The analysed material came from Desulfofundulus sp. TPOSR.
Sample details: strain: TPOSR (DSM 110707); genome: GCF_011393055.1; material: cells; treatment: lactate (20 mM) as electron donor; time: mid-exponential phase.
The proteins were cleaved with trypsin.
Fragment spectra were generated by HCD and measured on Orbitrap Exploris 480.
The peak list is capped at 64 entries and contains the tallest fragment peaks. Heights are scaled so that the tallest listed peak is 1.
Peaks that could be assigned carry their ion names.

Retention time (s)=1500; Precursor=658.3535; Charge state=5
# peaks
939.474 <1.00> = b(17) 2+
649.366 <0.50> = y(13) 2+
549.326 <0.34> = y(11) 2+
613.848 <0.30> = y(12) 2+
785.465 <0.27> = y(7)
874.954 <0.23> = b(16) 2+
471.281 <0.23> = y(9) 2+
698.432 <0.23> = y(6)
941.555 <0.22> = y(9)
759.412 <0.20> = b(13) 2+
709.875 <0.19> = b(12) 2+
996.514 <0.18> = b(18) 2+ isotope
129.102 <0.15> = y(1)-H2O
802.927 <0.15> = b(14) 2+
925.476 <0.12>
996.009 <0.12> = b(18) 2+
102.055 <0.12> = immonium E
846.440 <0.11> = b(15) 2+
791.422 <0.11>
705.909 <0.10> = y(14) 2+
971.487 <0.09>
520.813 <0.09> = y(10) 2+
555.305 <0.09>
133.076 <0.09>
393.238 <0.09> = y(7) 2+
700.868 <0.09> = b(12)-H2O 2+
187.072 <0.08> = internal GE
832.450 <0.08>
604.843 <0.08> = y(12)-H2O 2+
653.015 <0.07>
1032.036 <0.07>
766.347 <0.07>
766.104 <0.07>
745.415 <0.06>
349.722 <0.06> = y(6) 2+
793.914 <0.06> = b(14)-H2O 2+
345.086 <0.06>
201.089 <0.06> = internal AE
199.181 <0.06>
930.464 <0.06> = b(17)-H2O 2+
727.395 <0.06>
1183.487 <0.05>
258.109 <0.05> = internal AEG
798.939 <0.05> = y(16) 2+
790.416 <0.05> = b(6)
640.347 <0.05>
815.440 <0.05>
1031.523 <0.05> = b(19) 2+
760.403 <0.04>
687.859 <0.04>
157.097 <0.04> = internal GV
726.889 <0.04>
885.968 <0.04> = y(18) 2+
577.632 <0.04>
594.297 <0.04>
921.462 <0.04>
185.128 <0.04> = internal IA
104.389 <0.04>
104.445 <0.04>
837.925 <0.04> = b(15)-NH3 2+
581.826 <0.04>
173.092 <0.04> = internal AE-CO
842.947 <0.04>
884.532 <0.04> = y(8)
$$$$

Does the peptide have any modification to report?
No.

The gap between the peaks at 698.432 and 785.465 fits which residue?
That is a gap of 87.033, so it matches serine (S) (residue mass 87.032).

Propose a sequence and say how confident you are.
1. YLERLDRNGVTTVSSGEIAEGVGVSPAQVRK - confident

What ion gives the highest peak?
m/z 939.474 corresponds to b(17) 2+, i.e. the first 17 residues (YLERLDRNGVTTVSSGE), charge 2+.